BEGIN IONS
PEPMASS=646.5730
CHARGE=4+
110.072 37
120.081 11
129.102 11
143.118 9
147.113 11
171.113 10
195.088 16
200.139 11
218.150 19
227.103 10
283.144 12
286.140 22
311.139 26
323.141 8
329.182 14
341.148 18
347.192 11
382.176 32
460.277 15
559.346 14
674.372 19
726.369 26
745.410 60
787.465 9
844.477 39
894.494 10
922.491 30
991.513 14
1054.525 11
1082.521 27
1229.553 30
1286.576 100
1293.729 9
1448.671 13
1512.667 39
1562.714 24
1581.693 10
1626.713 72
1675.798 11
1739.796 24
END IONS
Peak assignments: 1286.576: b11 | 1626.713: b14 | 745.410: y7 | 844.477: y8 | 1512.667: b13 | 110.072: imm H | 1229.553: b10 | 922.491: b8 | 1082.521: b9 | 726.369: b6 | 1562.714: b14-CH4SO | 1739.796: b15 | 286.140: internal VAD | 674.372: y6 | 218.150: y2 | 341.148: internal PEN | 195.088: b2 | 460.277: y4 | 559.346: y5 | 329.182: y3-H2O | 1448.671: b13-CH4SO | 347.192: y3 | 1054.525: a9 | 200.139: y2-H2O | 1675.798: b15-CH4SO | 120.081: imm F | 129.102: y1-H2O | 147.113: y1 | 227.103: internal PE | 171.113: internal VA | 894.494: a8 | 143.118: internal VA-CO
Call: HGFIRDPVC(cam)M(ox)GPENIVADVLEAK
Conf.: 99%
Lower-ranked matches: -
Modified residues: carbamidomethylation on C9 and oxidation on M10
Chemical formula: C112H179N31O35S2
Calculated monoisotopic mass: 2582.2621 Da
Mass error: +0.3 ppm
Share of listed intensity explained: 87%
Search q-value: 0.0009
Protein match: Inosine-5'-monophosphate dehydrogenase (LOC118263464, A0A2H1UZU7)
Location: 107-129
Neutral mass: 2582.263 Da
Residues the ladder does not order: H1-G2, F3-D6, P7-V8, P12-E13

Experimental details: The study covers Spodoptera frugiperda and Trichoplusia ni. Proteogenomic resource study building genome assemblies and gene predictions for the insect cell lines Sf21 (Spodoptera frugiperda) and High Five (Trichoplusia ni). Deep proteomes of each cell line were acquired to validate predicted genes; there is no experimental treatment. Sample details: strain: Sf21; material: cells; extract: tryptic peptides, high pH reversed-phase prefractionated; method: MaxQuant Andromeda peak list, HCD FTMS. Digestion: trypsin. Note that fragments of known charge are reported as if singly charged.